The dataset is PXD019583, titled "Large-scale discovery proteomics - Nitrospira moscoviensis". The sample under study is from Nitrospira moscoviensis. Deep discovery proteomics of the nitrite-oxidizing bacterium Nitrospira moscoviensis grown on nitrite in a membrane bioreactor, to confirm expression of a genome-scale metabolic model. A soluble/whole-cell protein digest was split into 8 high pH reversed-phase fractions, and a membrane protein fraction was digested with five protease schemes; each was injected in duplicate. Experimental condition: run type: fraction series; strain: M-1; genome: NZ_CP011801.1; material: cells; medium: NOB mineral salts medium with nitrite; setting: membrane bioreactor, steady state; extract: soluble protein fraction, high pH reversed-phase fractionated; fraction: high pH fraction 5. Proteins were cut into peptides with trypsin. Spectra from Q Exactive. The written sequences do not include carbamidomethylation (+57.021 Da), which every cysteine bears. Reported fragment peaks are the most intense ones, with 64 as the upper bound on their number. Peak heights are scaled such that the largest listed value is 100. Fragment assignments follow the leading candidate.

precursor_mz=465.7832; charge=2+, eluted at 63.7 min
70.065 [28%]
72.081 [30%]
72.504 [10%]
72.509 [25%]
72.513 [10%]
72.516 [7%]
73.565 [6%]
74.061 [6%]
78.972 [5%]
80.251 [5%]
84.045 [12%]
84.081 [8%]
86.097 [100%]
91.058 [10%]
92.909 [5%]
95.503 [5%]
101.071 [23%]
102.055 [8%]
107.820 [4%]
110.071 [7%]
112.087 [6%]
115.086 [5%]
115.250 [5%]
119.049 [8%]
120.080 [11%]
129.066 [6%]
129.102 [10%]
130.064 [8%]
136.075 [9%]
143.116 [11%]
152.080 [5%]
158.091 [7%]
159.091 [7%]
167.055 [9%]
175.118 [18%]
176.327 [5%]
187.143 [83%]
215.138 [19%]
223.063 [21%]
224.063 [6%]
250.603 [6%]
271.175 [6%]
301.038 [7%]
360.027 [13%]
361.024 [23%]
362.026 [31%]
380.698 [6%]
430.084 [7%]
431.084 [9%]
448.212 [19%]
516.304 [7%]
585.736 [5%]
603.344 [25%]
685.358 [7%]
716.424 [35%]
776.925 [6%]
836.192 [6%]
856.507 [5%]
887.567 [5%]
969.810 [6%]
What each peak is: 175.118 (y1+ +R), 603.344 (y5+), 716.424 (y6+ +L), 215.138 (b2+ +TL), 158.091 (y1-NH3+), 271.175 (y2-NH3+), 74.061 (a1+), 187.143 (a2+), 72.081 (V immonium), 84.045 (E-H2O immonium), 86.097 (L/I immonium), 102.055 (E immonium), 112.087 (R-NH3 immonium)
ID: TLLSEVLR
Certainty: high
Mods: none; Chemical formula: C41H75N11O13; Mass error: -2.9 ppm; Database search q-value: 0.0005; Protein: Putative Response regulator, CheY-like (NITMOv2_2130, A0A0K2GD68); Species: Nitrospira moscoviensis; Observed mass: 929.552 Da; Residues the ladder does not order: T1-L2, S4-L7